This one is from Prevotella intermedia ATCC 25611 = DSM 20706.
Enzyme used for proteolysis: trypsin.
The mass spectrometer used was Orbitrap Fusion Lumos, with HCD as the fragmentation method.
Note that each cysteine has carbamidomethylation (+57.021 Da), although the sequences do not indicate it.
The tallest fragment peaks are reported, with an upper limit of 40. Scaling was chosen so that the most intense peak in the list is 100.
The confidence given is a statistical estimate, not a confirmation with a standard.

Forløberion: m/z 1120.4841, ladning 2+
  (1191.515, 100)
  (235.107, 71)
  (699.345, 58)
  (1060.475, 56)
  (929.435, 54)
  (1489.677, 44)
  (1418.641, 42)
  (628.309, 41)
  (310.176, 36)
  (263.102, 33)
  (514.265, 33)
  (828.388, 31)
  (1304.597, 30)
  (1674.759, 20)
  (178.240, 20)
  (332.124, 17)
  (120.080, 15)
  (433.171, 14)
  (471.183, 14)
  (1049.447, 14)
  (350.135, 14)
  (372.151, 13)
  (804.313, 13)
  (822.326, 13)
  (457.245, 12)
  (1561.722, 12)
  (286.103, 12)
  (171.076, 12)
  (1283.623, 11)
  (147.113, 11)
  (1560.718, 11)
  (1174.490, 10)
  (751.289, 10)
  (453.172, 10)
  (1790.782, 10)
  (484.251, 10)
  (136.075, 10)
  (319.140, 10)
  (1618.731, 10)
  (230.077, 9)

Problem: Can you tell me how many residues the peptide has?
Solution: Length: 21 residues.

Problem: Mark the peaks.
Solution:
- 147.113: y1
- 310.176: y2
- 457.245: y3
- 514.265: y4
- 628.309: y5
- 699.345: y6
- 828.388: y7
- 929.435: y8
- 1060.475: y9
- 1191.515: y10
- 1304.597: y11
- 1418.641: y12
- 1489.677: y13
- 1560.718: y14
- 1674.759: y16
- 263.102: b2
- 350.135: b3
- 751.289: b8
- 822.326: b9
- 1049.447: b11
- 1174.490: y10-NH3
- 332.124: b3-H2O
- 433.171: b4-H2O
- 804.313: b9-H2O
- 235.107: a2
- 230.077: internal DGG
- 319.140: internal NGF
- 372.151: internal EANG
- 120.080: imm(F)
- 136.075: imm(Y)
- 1561.722: y14 13C

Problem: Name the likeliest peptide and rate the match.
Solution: DFSTDGGAANIMMTEANGFYK
Confidence in the match: confident, 99%